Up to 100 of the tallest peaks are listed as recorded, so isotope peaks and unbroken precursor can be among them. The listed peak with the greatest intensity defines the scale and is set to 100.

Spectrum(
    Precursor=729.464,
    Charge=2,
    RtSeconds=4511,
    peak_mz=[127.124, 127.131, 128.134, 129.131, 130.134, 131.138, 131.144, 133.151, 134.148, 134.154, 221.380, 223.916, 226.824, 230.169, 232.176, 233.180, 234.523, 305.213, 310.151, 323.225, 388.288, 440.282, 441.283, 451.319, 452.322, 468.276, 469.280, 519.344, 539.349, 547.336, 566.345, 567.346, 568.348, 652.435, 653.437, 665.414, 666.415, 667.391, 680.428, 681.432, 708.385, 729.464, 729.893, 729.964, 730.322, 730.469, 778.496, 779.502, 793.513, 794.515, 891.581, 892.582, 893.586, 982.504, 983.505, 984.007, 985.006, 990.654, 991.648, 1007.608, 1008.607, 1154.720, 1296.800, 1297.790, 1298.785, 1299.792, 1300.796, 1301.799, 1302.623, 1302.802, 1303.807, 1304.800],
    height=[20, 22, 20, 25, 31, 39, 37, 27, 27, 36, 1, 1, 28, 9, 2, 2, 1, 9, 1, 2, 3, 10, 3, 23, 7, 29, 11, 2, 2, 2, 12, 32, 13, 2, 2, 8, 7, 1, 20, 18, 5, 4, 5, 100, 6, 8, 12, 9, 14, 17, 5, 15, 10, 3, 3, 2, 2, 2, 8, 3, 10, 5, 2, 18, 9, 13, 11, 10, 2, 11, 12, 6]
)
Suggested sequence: (+304.21)-YVILVDK(+304.21), 99%
Mods: a TMTpro tag on the N-terminus and a TMTpro tag on K7; Molecular formula: C57[13C]14H118N10[15N]4O17; Explained intensity: 61%; Protein: Uncharacterized conserved (Bd1075, Q6MNZ7); Position in protein: 50-56; Neutral mass: 1456.913 Da
Labelled peaks:
mz,ion
127.12,reporter ion
127.13,reporter ion
128.13,reporter ion
129.13,reporter ion
130.13,reporter ion
131.14,reporter ion
131.14,reporter ion
133.15,reporter ion
134.15,reporter ion
134.15,reporter ion
305.21,tag ion
440.28,a1
441.28,a1 isotope
451.32,y1
452.32,y1 isotope
468.28,b1
469.28,b1 isotope
539.35,a2
566.35,y2
567.35,b2
568.35,b2 isotope
652.44,a3
665.41,y3
666.42,y3 isotope
680.43,b3
729.46,prec^2+
778.50,y4
779.50,y4 isotope
793.51,b4
891.58,y5
892.58,b5
893.59,b5 isotope
990.65,y6
1007.61,b6

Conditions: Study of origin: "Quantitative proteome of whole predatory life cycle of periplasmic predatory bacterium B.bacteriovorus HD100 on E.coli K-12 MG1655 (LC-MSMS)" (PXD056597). Organism of origin: Bdellovibrio bacteriovorus HD100. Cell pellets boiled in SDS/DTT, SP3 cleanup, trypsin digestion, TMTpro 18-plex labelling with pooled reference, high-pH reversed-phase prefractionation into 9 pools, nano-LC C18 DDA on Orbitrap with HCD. Proteins were subjected to digestion with trypsin. The instrument in this experiment was Orbitrap Fusion Lumos.